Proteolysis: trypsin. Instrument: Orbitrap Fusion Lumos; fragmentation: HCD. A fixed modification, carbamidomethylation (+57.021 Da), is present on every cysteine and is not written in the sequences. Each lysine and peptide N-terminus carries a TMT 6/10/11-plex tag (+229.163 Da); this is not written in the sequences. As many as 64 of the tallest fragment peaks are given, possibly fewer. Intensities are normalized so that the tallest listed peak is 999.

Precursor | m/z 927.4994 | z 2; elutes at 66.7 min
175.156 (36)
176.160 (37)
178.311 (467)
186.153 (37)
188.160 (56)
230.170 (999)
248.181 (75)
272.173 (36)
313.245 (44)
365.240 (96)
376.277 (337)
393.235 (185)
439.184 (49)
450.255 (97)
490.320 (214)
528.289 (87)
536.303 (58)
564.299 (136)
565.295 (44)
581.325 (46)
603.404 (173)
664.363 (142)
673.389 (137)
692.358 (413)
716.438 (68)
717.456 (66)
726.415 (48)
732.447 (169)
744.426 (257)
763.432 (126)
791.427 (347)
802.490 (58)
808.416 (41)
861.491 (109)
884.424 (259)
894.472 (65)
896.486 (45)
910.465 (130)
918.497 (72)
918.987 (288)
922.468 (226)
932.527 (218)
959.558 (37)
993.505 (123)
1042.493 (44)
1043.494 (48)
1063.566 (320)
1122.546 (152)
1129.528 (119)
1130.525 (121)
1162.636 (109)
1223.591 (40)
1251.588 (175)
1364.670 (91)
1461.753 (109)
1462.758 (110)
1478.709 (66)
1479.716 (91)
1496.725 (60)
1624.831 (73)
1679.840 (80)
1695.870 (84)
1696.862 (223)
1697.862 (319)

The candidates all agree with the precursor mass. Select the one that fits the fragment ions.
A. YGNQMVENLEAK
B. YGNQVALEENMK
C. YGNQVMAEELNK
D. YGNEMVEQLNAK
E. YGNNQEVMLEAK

Candidate C, YGNQVMAEELNK.

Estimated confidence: very strong, 99%
Marked peaks:
230.170 whole tag
365.240 a(1)
376.277 y(1)
393.235 b(1)
450.255 b(2)
490.320 y(2)
536.303 a(3)
564.299 b(3)
603.404 y(3)
664.363 a(4)
692.358 b(4)
732.447 y(4)
763.432 a(5)
791.427 b(5)
861.491 y(5)
894.472 a(6)
918.497 prec-H2O++
918.987 prec-NH3++
922.468 b(6)
932.527 y(6)
993.505 b(7)
1063.566 y(7)
1122.546 b(8)
1162.636 y(8)
1223.591 a(9)
1251.588 b(9)
1364.670 b(10)
1461.753 y(11)
1462.758 y(11) M+1
1478.709 b(11)
1479.716 b(11) M+1